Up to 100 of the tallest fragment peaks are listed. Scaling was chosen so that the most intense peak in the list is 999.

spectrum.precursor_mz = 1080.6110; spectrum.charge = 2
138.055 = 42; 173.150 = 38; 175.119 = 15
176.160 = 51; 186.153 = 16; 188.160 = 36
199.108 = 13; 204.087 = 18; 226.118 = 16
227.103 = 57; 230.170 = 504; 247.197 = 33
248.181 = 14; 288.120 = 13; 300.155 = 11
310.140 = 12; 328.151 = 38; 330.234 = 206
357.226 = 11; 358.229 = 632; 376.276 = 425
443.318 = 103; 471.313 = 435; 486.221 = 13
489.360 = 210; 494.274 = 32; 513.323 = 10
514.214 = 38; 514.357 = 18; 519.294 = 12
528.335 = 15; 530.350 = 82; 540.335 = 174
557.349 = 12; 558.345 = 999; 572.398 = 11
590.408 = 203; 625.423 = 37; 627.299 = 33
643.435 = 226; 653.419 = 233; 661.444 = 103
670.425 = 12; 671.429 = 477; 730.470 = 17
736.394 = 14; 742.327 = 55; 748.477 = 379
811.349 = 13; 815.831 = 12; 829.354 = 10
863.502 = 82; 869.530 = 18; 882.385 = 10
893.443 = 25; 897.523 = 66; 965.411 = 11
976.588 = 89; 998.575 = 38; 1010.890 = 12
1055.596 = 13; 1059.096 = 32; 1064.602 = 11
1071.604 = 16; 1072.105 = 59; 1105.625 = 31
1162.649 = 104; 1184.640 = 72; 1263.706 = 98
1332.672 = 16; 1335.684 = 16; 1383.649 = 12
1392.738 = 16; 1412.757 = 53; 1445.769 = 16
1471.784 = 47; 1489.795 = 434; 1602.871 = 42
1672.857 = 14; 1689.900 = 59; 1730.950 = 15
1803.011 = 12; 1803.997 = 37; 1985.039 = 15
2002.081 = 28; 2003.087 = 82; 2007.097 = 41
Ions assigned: 376.28 y1, 489.36 y2, 590.41 y3, 661.44 y4, 748.48 y5, 863.50 y6, 976.59 y7, 1105.63 y8, 1162.65 y9, 1263.71 y10, 1392.74 y11, 1489.80 y12, 1602.87 y13, 1689.90 y14, 1803.01 y15, 358.23 b1, 471.31 b2, 558.35 b3, 671.43 b4, 897.52 b6, 998.58 b7, 1055.60 b8, 1184.64 b9, 1412.76 b11, 572.40 y3-H2O, 643.44 y4-H2O, 730.47 y5-H2O, 1471.78 y12-H2O, 736.39 y12-H2O++, 540.34 b3-H2O, 653.42 b4-H2O, 330.23 a1, 443.32 a2, 530.35 a3, 869.53 a6, 1071.60 precursor-H2O++, 1072.11 precursor-NH3++, 199.11 internal-PE-CO, 227.10 internal-PE, 288.12 internal-ETG, 300.16 internal-GEL, 310.14 internal-PET-H2O, 328.15 internal-PET, 514.21 internal-PETGE, 627.30 internal-PETGEL, 230.17 tag ion
Peptide call: (+229.16)-QLSLPETGELDSATLK(+229.16) [99%]
Calculated mass: 2159.2091 Da; Precursor error: -0.8 ppm; Bonds covered: 15 of 15; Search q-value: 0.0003; Organism: Homo sapiens; Neutral mass: 2159.207 Da

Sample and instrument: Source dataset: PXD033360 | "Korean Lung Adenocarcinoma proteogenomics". Species: Homo sapiens. Experimental condition: material: lung tissue; clinical group: never-smoker lung adenocarcinoma without EGFR or ALK alteration; extract: tryptic peptides, high-pH reversed-phase fraction, global proteome; fraction: 14. Digested with trypsin. Instrument = Q Exactive; fragmentation = HCD.